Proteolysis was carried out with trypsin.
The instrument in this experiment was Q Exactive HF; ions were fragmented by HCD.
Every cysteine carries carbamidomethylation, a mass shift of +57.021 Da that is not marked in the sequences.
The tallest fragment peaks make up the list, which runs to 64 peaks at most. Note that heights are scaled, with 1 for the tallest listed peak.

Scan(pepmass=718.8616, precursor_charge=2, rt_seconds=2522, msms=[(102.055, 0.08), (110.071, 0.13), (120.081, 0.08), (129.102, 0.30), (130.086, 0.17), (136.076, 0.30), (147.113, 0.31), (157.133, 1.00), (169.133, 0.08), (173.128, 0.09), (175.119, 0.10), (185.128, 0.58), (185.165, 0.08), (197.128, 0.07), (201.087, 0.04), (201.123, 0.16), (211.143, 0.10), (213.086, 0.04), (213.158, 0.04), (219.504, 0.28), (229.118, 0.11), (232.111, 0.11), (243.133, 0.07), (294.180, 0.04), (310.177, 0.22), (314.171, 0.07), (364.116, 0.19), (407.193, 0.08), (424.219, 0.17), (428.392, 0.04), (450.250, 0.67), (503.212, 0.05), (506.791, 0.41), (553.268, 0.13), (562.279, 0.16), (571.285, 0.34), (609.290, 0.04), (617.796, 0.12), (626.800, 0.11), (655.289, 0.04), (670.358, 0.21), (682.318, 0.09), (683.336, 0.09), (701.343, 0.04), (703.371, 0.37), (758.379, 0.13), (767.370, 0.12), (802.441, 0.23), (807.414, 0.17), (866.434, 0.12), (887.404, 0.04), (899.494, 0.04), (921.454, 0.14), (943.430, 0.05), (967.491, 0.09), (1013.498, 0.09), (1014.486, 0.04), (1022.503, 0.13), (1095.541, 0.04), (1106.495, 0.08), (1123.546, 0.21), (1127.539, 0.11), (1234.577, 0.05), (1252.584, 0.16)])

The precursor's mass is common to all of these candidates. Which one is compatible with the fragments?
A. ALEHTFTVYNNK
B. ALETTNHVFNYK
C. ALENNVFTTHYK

Candidate B. b and y ion matches: 8 for A, 19 for B and 10 for C.

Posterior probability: 99%
Explained peaks: 102.055 [imm. E], 110.071 [imm. H], 120.081 [imm. F], 129.102 [y1-H2O], 130.086 [y1-NH3], 136.076 [imm. Y], 147.113 [y1], 157.133 [a2], 185.128 [b2], 243.133 [internal LE], 310.177 [y2], 314.171 [b3], 407.193 [y3-NH3], 424.219 [y3], 553.268 [y9-H2O²⁺], 562.279 [y9²⁺], 571.285 [y4], 617.796 [y10-H2O²⁺], 626.800 [y10²⁺], 670.358 [y5], 683.336 [y11²⁺], 767.370 [b7], 807.414 [y6], 866.434 [b8], 921.454 [y7], 1013.498 [b9], 1022.503 [y8], 1123.546 [y9], 1127.539 [b10], 1234.577 [y10-H2O], 1252.584 [y10]